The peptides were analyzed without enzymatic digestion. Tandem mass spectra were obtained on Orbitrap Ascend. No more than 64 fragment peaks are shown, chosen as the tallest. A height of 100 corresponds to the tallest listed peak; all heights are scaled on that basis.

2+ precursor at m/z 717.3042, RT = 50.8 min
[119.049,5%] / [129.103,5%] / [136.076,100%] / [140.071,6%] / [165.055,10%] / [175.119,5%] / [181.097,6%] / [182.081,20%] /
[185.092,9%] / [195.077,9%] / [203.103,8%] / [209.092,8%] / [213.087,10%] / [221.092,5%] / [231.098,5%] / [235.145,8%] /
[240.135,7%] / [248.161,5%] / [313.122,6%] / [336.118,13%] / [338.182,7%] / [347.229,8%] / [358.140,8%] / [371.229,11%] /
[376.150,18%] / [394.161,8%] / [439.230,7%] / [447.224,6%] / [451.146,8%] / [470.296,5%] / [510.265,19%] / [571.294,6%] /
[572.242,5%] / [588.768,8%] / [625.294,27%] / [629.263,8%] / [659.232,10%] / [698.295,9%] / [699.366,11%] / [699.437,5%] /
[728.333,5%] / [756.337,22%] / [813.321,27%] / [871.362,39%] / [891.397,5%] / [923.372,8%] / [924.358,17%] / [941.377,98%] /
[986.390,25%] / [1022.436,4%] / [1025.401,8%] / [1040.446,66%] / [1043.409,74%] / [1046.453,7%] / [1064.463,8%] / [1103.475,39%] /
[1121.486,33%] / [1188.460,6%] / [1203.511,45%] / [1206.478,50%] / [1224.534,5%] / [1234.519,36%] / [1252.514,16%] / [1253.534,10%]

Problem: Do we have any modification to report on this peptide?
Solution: None to report.

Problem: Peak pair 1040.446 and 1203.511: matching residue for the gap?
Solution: Subtraction gives 163.065, which matches the residue mass of tyrosine (Y) (163.063).

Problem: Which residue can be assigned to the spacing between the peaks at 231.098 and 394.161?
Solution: It works out to 163.063, which fits tyrosine (Y) (residue mass 163.063).

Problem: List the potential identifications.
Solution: ETYVQDRGDGMY (near certain)

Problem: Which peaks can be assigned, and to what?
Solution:
136.076	Y immonium
182.081	y1
203.103	a2
213.087	b2-H2O
231.098	b2
313.122	y2
376.150	b3-H2O
394.161	b3
698.295	y6
813.321	y7
923.372	y8-H2O
924.358	y8-NH3
941.377	y8
1022.436	y9-H2O
1040.446	y9
1046.453	b9-H2O
1064.463	b9
1103.475	b10-H2O
1121.486	b10
1203.511	y10
1234.519	b11-H2O
Likely interfering peptide: EPYGDDMDATYR (2+, m/z 716.79): y1 175.119, y2 338.182, y3 439.230, y4 510.265, y5 625.294, y6 756.337, y7 871.362, y8 986.390, y9 1043.409, y10 1206.478